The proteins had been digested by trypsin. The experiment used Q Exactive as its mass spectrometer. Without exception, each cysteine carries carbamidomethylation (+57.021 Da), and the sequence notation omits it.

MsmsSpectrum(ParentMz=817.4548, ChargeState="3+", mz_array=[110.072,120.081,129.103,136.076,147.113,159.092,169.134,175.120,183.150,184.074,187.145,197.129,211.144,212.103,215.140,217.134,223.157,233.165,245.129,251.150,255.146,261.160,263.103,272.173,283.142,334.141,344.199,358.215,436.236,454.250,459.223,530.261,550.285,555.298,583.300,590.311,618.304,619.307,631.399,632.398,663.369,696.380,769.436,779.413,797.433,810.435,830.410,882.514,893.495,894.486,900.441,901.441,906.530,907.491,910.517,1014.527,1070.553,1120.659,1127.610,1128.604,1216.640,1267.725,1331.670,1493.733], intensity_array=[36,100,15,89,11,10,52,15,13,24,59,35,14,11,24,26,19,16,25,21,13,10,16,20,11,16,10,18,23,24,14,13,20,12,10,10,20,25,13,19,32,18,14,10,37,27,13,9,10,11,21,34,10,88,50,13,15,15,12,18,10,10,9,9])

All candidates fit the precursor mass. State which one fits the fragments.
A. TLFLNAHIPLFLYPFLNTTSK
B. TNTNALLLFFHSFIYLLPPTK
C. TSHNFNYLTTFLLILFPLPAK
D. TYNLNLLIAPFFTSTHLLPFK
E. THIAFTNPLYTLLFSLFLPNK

Option A: TLFLNAHIPLFLYPFLNTTSK. Tally of matched b and y ions: 13 for A, 2 for B, 1 for C, 1 for D and 3 for E.

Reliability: very high
Peak assignments:
- immonium H, 110.07
- immonium F, 120.08
- y(1)-H2O, 129.10
- immonium Y, 136.08
- y(1), 147.11
- internal-IP-CO, 183.15
- a(2), 187.15
- b(2)-H2O, 197.13
- internal-IP, 211.14
- b(2), 215.14
- internal-PF-CO, 217.13
- internal-HI-CO, 223.16
- internal-LF-CO, 233.17
- internal-PF, 245.13
- internal-HI, 251.15
- internal-LF, 261.16
- b(3)-H2O, 344.20
- internal-PLF, 358.22
- y(4), 436.24
- y(8)++, 454.25
- y(5), 550.29
- y(6), 663.37
- a(7), 769.44
- b(7), 797.43
- y(7), 810.44
- b(8)-NH3, 893.50
- y(8), 907.49
- b(8), 910.52
- y(9), 1070.55
- b(10), 1120.66
- b(11), 1267.73